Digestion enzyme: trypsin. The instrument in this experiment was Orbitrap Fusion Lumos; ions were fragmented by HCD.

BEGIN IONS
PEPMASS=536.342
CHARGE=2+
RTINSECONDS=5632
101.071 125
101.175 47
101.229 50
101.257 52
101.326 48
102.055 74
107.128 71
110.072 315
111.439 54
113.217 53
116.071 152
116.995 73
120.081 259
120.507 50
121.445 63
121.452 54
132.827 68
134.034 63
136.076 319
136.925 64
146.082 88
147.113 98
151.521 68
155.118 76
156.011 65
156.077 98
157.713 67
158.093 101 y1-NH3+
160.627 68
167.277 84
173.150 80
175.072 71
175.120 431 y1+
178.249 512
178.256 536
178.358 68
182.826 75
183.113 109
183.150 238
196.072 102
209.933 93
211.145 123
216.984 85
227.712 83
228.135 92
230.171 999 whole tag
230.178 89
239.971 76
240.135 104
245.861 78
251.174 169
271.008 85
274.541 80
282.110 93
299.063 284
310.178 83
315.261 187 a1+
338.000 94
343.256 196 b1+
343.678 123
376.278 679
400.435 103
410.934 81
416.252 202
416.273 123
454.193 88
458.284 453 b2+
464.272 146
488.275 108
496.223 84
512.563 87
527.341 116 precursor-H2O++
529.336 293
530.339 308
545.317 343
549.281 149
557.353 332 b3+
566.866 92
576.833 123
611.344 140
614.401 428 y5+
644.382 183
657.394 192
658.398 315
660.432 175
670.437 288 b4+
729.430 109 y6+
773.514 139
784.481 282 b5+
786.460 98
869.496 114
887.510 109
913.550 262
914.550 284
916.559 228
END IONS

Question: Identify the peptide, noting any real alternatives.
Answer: (+229.16)-IDVLNIR
Confidence in the match: 95%
Next best: -

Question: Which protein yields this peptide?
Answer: Pyruvate phosphate dikinase PEP/pyruvate-binding (Dhaf_1046, B8FZN2), residues 551 to 557.

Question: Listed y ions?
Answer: y1, y5 and y6.

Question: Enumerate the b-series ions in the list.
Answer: b1, b2, b3, b4 and b5.

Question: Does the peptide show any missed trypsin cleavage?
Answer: Missed cleavages: none.